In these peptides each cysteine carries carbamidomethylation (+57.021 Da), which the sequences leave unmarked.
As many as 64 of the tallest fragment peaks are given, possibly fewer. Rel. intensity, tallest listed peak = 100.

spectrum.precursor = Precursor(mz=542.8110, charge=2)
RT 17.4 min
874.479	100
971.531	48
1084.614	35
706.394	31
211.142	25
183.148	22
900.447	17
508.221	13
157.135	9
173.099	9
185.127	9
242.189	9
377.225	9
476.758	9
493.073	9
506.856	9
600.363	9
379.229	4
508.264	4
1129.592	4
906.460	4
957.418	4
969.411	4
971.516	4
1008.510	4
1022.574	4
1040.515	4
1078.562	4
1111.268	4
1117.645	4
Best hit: LPPAPYSIAR, 90%
Elemental formula: C51H81N13O13
Monoisotopic mass: 1083.6077 Da
Mass error: -0.2 ppm
Order not fixed by the main ion series: P3-A4, P5-R10
Matched peaks: 874.479 is y8 | 971.531 is y9 | 1084.614 is precursor | 706.394 is y6 | 211.142 is b2 | 183.148 is a2 | 157.135 is internal IA-CO | 185.127 is internal IA | 379.229 is b4

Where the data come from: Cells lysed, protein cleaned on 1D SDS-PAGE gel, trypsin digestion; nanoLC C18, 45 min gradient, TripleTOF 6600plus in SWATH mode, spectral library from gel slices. The enzyme used for digestion was trypsin. Recorded on TripleTOF 6600+.